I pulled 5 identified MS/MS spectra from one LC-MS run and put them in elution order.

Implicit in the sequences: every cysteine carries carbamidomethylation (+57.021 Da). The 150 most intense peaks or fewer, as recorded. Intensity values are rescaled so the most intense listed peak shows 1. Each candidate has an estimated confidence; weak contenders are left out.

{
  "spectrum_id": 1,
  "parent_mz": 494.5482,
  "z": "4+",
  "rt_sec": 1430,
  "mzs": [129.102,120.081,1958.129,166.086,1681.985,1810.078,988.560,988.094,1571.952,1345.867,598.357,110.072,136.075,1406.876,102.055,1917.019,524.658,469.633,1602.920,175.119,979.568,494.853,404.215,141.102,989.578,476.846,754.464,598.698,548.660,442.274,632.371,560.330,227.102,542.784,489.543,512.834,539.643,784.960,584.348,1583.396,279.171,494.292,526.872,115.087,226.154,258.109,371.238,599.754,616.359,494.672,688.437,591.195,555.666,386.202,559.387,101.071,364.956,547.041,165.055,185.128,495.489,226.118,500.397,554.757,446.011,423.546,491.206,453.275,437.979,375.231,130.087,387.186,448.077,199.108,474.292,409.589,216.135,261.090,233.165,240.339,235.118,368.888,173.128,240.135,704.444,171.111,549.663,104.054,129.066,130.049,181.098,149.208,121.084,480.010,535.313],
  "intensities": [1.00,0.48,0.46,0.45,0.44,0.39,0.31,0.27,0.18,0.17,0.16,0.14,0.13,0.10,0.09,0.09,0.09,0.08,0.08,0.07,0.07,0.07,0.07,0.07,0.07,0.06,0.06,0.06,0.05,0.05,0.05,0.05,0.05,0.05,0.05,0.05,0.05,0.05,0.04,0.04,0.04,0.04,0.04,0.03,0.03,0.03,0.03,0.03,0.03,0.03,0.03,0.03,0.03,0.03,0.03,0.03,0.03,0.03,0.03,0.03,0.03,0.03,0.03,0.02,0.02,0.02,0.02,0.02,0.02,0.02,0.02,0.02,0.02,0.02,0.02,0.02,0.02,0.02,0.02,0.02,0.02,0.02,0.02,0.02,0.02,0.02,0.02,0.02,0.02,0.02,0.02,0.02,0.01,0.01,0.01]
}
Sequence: KSSTPEEVKKRKKAVLF [90%]
Cleavages seen: 7 of 16
Peak annotations: 102.055: imm E; 120.081: imm F; 121.084: imm F isotope; 166.086: y(1); 199.108: b(2)-NH3; 216.135: b(2); 279.171: y(2); 386.202: b(4)-H2O; 387.186: b(4)-NH3; 404.215: b(4); 524.658: y(13)^3; 559.387: y(9)^2; 616.359: y(16)^3; 688.437: y(6)-NH3; 988.094: precursor^2; 1345.867: y(11); 1571.952: y(13); 1810.078: b(16)

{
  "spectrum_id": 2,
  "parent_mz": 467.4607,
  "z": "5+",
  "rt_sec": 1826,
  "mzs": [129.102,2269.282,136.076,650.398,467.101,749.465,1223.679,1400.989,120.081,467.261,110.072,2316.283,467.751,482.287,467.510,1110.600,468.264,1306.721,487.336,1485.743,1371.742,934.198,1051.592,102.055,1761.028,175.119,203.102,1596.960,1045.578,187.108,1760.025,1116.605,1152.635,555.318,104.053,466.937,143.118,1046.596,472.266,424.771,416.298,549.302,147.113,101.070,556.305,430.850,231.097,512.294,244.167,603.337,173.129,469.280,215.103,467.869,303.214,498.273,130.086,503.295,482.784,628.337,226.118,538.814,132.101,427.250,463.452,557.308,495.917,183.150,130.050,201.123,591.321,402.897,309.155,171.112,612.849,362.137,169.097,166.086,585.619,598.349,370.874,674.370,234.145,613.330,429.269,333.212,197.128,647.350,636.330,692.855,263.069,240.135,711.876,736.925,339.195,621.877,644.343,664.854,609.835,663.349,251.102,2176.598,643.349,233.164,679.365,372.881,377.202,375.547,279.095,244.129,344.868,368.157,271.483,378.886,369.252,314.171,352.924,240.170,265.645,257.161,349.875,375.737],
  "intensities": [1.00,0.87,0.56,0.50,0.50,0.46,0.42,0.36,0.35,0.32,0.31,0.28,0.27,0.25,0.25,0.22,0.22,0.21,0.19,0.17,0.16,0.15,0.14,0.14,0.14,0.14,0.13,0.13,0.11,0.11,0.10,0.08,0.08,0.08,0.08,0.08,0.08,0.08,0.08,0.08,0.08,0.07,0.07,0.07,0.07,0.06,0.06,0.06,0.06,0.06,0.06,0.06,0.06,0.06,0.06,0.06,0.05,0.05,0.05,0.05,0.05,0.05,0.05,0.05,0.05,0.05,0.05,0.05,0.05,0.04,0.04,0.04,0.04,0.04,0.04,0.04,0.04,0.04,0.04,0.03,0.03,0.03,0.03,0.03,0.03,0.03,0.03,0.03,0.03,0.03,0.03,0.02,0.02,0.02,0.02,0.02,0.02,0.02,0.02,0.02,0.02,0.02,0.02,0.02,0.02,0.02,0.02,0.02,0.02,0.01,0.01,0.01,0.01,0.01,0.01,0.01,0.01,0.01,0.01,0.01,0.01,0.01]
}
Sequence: TEHAKRKTVTAM[Oxidation]DVVYALKR [99%]
Cleavages seen: 14 of 19
Peak annotations: 102.055: imm E; 104.053: imm M; 110.072: imm H; 136.076: imm Y; 175.119: y(1); 203.102: a(2); 231.097: b(2); 244.167: y(4)^2; 303.214: y(2); 314.171: int. DVV; 362.137: int. M[Oxidation]DV; 368.157: b(3); 370.874: y(9)^3; 416.298: y(3); 424.771: y(7)^2; 482.287: y(8)^2; 482.784: y(8)^2 isotope; 487.336: y(4); 495.917: b(13)^3; 591.321: y(10)^2; 603.337: b(11)-H2O^2; 650.398: y(5); 749.465: y(6); 1046.596: y(9)-CH4SO; 1051.592: b(9); 1110.600: y(9); 1116.605: y(19)^2; 1152.635: b(10); 1223.679: b(11); 1306.721: b(12)-CH4SO; 1485.743: b(13)

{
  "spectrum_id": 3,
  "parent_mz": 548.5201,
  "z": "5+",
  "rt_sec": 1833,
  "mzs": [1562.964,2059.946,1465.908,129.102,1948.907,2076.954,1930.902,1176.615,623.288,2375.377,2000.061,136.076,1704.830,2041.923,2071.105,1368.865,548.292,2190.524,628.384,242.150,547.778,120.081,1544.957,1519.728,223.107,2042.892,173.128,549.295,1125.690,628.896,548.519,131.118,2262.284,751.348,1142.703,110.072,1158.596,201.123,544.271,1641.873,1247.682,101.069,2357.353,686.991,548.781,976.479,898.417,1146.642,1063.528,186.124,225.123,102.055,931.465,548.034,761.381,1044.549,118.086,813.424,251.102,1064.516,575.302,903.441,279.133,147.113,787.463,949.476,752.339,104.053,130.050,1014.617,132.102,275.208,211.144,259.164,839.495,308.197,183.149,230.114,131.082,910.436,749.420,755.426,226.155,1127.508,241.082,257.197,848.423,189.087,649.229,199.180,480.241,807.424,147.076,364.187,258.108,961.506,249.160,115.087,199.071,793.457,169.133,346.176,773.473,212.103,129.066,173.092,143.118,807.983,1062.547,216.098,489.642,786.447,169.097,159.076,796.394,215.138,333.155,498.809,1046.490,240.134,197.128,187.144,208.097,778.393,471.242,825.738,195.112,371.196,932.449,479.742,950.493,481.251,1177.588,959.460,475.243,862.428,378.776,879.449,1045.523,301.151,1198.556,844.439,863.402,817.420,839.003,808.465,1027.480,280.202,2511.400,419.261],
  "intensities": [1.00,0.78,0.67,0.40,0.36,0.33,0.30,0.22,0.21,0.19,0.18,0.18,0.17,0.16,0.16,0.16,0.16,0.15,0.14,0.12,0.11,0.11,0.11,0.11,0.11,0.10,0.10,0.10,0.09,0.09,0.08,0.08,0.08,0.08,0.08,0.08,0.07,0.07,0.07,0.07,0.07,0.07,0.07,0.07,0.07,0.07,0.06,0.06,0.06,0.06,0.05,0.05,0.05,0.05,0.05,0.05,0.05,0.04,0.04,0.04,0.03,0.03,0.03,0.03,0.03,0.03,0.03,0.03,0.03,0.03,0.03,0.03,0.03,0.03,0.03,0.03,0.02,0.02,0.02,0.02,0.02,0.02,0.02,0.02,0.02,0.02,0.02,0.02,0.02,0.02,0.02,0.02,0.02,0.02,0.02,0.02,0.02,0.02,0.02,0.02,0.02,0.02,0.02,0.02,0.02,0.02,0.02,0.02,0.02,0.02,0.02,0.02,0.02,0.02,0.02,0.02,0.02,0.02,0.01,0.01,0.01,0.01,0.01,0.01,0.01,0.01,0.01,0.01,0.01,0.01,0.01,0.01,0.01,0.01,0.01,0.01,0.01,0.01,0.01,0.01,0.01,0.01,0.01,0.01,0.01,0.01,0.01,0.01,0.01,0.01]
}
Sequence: ISYLQREATNPPIIQEEKPKKKK [90%]
Cleavages seen: 14 of 22
Peak annotations: 102.055: imm E; 129.102: y(1)-H2O; 136.076: imm Y; 147.113: y(1); 173.128: a(2); 201.123: b(2); 257.197: y(2)-H2O; 275.208: y(2); 308.197: int. PPI; 346.176: b(3)-H2O; 364.187: b(3); 378.776: y(6)^2; 419.261: y(10)^3; 481.251: b(8)^2; 498.809: y(8)-H2O^2; 548.519: precursor^5; 628.384: y(10)^2; 773.473: y(13)-NH3^2; 839.003: y(14)^2; 961.506: b(8); 1014.617: y(8); 1044.549: b(9)-H2O; 1045.523: b(9)-NH3; 1062.547: b(9); 1142.703: y(9); 1158.596: b(10)-H2O; 1176.615: b(10); 1368.865: y(11); 1465.908: y(12); 1544.957: y(13)-H2O; 1562.964: y(13); 2262.284: y(19); 2357.353: y(20)-H2O; 2375.377: y(20)

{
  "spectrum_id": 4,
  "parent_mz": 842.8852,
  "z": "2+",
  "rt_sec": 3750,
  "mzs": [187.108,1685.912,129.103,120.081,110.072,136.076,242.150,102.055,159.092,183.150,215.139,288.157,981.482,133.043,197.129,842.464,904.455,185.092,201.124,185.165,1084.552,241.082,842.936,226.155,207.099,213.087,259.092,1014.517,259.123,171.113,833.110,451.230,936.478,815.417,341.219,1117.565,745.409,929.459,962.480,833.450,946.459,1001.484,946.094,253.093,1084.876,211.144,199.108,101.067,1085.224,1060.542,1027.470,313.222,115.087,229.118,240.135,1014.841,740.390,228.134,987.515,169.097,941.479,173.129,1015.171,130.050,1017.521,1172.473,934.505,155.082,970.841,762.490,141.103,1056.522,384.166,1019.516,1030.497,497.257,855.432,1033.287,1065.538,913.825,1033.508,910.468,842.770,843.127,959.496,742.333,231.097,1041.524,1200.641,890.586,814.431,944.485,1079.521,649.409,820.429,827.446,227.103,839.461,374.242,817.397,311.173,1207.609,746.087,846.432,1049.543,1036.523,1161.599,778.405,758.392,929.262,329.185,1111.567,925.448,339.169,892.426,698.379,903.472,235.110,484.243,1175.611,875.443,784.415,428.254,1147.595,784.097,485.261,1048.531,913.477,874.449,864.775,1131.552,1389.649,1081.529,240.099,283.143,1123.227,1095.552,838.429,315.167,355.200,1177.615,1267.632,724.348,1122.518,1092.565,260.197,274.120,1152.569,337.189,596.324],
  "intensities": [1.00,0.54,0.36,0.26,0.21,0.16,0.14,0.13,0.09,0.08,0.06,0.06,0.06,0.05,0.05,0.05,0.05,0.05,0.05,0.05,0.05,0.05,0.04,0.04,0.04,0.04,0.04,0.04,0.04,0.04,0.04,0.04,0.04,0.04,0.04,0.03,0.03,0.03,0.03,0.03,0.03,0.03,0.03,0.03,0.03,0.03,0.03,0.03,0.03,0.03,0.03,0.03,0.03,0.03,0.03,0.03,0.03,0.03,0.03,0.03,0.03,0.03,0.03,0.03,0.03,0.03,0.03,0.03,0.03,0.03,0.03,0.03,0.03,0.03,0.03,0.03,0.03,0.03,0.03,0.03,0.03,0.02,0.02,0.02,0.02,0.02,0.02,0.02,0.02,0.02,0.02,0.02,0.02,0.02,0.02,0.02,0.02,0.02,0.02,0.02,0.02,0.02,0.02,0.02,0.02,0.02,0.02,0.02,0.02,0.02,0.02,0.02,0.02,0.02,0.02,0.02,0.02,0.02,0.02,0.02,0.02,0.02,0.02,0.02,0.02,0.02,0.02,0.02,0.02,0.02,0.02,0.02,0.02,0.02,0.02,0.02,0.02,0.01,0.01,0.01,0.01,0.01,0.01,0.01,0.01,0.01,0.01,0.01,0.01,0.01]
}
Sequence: AGIVSWGSGFCSTSTPA [90%]
Cleavages seen: 9 of 16
Peak annotations: 120.081: imm F; 133.043: imm C(cam); 159.092: imm W; 169.097: y(2)-H2O; 187.108: y(2); 242.150: b(3); 288.157: y(3); 313.222: a(4); 341.219: b(4); 428.254: b(5); 596.324: b(6)-H2O; 758.392: b(8); 815.417: b(9); 962.480: b(10); 1122.518: b(11)

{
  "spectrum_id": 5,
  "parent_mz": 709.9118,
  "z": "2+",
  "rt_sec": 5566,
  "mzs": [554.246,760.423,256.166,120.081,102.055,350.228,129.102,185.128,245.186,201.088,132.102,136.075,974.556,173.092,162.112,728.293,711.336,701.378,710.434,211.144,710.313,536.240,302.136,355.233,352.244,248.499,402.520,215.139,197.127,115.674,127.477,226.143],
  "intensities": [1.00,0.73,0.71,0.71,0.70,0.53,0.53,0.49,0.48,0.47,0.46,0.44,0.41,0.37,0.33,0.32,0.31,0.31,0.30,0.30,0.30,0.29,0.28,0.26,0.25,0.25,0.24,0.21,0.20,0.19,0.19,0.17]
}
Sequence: LAAVLEYLTAEIL [99%]
Cleavages seen: 7 of 12
Peak annotations: 102.055: imm E; 132.102: y(1); 136.075: imm Y; 185.128: b(2); 245.186: y(2); 256.166: b(3); 302.136: int. TAE; 355.233: b(4); 760.423: b(7); 974.556: b(9)

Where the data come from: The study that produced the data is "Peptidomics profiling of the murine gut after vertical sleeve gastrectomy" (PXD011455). Organism(s): Mus musculus. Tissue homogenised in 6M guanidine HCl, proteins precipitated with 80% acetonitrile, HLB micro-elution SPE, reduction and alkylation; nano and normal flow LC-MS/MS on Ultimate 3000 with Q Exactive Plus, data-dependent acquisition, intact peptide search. Sample details: extract: 80% acetonitrile supernatant, HLB solid phase extraction, reduced and alkylated peptides. These peptides were analyzed without prior protease digestion.